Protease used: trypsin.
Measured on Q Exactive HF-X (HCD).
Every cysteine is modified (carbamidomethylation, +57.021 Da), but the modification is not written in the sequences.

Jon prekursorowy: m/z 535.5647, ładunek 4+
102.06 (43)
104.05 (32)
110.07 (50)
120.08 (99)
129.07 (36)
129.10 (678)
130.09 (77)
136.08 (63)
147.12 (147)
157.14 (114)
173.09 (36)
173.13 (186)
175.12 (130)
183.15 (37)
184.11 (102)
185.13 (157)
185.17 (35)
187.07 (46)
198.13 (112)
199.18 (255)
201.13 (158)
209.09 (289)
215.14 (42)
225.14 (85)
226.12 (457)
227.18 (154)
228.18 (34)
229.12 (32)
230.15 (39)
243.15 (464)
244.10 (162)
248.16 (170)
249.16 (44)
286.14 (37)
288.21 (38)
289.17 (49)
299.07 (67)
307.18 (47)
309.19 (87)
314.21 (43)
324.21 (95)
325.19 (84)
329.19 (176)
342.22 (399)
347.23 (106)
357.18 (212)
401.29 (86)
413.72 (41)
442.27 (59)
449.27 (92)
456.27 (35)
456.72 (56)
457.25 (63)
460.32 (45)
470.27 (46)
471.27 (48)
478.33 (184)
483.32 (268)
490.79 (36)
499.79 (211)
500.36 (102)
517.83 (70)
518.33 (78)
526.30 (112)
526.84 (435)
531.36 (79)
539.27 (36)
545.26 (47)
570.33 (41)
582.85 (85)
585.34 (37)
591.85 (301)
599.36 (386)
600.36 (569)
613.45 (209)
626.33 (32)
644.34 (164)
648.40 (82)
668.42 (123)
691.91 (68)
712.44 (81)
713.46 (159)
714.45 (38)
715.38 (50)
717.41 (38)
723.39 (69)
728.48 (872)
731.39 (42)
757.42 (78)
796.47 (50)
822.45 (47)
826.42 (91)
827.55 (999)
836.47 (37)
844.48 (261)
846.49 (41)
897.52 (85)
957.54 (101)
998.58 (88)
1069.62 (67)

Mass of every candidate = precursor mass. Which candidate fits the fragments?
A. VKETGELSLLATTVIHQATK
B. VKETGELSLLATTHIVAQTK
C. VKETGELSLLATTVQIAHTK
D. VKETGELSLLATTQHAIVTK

Answer: D
Per candidate, the matched b and y ions number 14 for A, 14 for B, 14 for C and 16 for D.

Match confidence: 99%
Fragment matches: 147.12 -> y1, 248.16 -> y2, 347.23 -> y3, 460.32 -> y4, 531.36 -> y5, 668.42 -> y6, 897.52 -> y8, 449.27 -> y8++, 998.58 -> y9, 499.79 -> y9++, 1069.62 -> y10, 591.85 -> y11++, 648.40 -> y12++, 691.91 -> y13++, 228.18 -> b2, 644.34 -> b6, 757.42 -> b7, 957.54 -> b9, 129.10 -> y1-H2O, 130.09 -> y1-NH3, 230.15 -> y2-H2O, 490.79 -> y9-H2O++, 526.30 -> y10-H2O++, 582.85 -> y11-H2O++, 626.33 -> b6-H2O, 413.72 -> b8-H2O++, 470.27 -> b9-H2O++, 102.06 -> immonium E, 110.07 -> immonium H
Probably mixed in: AGDIIPEVVR [z=2] - 129.07 -> b2, 175.12 -> y1, 244.10 -> b3, 357.18 -> b4, 599.36 -> y5, 712.44 -> y6